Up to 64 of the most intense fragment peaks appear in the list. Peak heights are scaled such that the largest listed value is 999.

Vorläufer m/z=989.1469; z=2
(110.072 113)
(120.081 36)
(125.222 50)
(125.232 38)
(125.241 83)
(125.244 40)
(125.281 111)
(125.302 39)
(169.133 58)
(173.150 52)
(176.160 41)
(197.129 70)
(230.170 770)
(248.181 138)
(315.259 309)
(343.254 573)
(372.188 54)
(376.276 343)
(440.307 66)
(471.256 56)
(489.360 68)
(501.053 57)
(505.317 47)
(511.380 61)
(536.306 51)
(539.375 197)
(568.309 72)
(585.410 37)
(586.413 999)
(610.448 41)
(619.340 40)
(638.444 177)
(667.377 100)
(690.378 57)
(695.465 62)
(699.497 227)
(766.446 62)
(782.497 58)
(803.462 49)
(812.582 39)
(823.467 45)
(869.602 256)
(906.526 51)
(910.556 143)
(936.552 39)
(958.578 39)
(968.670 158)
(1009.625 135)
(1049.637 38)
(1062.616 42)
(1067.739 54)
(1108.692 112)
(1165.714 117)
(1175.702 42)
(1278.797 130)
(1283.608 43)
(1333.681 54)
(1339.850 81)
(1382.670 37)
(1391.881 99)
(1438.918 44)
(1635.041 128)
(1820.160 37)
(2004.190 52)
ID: (+229.16)-LPVVGSQVVGLLPLK(+229.16) [confident, 99%]
Mods: a TMT 6/10/11-plex tag on the N-terminus and a TMT 6/10/11-plex tag on K15; Bonds covered: 14 of 14; Observed mass: 1976.279 Da
Explained peaks: y3 (586.413) | whole tag (230.170) | b1 (343.254) | y1 (376.276) | a1 (315.259) | y6 (869.602) | y4 (699.497) | b3 (539.375) | b4 (638.444) | y7 (968.670) | b7 (910.556) | b8 (1009.625) | b11 (1278.797) | y14 (1635.041) | b10 (1165.714) | b9 (1108.692) | b12 (1391.881) | y11 (1339.850) | int PVVGSQ (568.309) | int PV (197.129) | y2 (489.360) | b2 (440.307) | b5 (695.465) | a3 (511.380) | int PV-CO (169.133) | b6 (782.497) | y8 (1067.739) | int VGSQ (372.188) | y12 (1438.918) | a4 (610.448) | y5 (812.582)
Likely co-fragmented peptide: (+229.16)-FGANAILGVSLAVC(+57.02)K(+229.16) (2+), giving y2 (536.306) | b4 (619.340) | b5 (690.378) | b6 (803.462) | y6 (906.526) | y8 (1062.616) | y9 (1175.702)

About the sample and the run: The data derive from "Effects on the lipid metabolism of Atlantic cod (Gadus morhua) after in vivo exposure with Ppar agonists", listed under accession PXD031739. Species: Gadus morhua. Enzymatic digestion was performed using trypsin. Instrument = Q Exactive; fragmentation = HCD.